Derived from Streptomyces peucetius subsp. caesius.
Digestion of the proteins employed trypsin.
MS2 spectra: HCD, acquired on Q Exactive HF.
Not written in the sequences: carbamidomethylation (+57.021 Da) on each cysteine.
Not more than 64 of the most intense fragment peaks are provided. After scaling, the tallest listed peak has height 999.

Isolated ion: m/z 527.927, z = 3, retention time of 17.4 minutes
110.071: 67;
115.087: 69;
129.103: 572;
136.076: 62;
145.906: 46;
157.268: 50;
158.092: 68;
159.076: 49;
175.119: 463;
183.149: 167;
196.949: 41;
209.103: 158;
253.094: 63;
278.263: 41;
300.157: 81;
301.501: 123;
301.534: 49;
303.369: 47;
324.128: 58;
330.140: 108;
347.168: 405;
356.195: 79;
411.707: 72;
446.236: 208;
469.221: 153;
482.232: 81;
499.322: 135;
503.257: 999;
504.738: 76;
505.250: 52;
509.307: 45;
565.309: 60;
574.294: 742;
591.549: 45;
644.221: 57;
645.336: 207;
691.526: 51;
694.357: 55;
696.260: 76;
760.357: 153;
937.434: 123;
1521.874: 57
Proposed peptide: LKAHDEQN(deam)AAGVGDR (confidence 0.98)
Mods: deamidation on N8 | Chemical formula: C64H104N22O25 | Bonds covered: 9 of 14
Explained peaks:
110.071: 67 immonium H;
115.087: 69 ?;
129.103: 572 ?;
136.076: 62 ?;
145.906: 46 ?;
157.268: 50 ?;
158.092: 68 y1-NH3;
159.076: 49 ?;
175.119: 463 y1;
183.149: 167 ?;
196.949: 41 ?;
209.103: 158 int AH;
253.094: 63 int HD;
278.263: 41 ?;
300.157: 81 ?;
301.501: 123 ?;
301.534: 49 ?;
303.369: 47 ?;
324.128: 58 int AHD;
330.140: 108 y3-NH3;
347.168: 405 y3;
356.195: 79 ?;
411.707: 72 b7 2+;
446.236: 208 y4;
469.221: 153 b8 2+;
482.232: 81 ?;
499.322: 135 ?;
503.257: 999 y5;
504.738: 76 b9 2+;
505.250: 52 ?;
509.307: 45 ?;
565.309: 60 b5;
574.294: 742 y6;
591.549: 45 ?;
644.221: 57 ?;
645.336: 207 y7;
691.526: 51 ?;
694.357: 55 b6;
696.260: 76 ?;
760.357: 153 y8;
937.434: 123 b8;
1521.874: 57 ?